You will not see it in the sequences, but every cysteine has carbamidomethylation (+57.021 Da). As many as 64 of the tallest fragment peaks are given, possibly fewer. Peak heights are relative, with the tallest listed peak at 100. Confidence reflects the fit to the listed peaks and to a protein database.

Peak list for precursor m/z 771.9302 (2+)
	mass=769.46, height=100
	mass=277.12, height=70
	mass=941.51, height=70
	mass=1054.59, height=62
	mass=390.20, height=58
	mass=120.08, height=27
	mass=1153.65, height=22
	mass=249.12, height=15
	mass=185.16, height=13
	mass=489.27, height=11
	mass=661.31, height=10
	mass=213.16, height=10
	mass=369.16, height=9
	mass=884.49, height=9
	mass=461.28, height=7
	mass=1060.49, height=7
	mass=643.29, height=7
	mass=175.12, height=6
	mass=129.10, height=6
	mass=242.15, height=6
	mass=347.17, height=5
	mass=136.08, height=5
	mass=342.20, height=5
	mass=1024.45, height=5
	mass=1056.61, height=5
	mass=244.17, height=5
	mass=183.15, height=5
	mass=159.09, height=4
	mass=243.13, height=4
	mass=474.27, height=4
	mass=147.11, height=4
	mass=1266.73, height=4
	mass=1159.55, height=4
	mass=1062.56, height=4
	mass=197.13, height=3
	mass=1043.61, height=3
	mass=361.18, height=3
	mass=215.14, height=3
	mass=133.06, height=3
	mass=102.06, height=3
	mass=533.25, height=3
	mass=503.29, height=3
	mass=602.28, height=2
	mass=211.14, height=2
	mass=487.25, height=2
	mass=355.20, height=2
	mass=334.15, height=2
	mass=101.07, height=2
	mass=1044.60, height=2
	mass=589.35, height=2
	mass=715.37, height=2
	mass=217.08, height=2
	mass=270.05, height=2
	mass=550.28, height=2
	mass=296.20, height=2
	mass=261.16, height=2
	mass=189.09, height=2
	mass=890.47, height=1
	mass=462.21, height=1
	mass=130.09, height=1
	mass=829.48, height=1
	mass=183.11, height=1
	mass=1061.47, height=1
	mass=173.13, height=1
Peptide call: FELVLGDPVVLGER
Probability correct: 99%
Close rivals: nothing close
Modifications: none; Elemental formula: C71H115N17O21; Calculated monoisotopic mass: 1541.8453 Da; Explained intensity: 78%; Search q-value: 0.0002; Protein's organism: Trypanosoma brucei; Precursor neutral mass: 1541.846 Da; Stretches of unproven order: F1-E2, P8-V10, G12-E13
Peak assignments: 175.12 = y1+ | 361.18 = y3+ | 474.27 = y4+ | 769.46 = y7+ | 884.49 = y8+ | 941.51 = y9+ | 1054.59 = y10+ | 1153.65 = y11+ | 277.12 = b2+ | 390.20 = b3+ | 489.27 = b4+ | 249.12 = a2+ | 461.28 = a4+ | 185.16 = int. LV-CO | 197.13 = int. PV | 213.16 = int. LV | 215.14 = int. EL-CO | 243.13 = int. EL | 296.20 = int. PVV | 342.20 = int. ELV | 102.06 = imm(E) | 120.08 = imm(F)

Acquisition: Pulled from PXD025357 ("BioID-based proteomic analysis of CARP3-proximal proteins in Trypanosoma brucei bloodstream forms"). Taxonomy: Trypanosoma brucei. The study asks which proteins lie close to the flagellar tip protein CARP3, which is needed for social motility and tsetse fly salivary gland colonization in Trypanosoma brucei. Sample conditions: material: cells; time: bloodstream form. Proteins were cut into peptides with trypsin. Source instrument: Q Exactive. These are deconvoluted peaks, so an ion of higher charge, the precursor included, can appear at its 1+ m/z.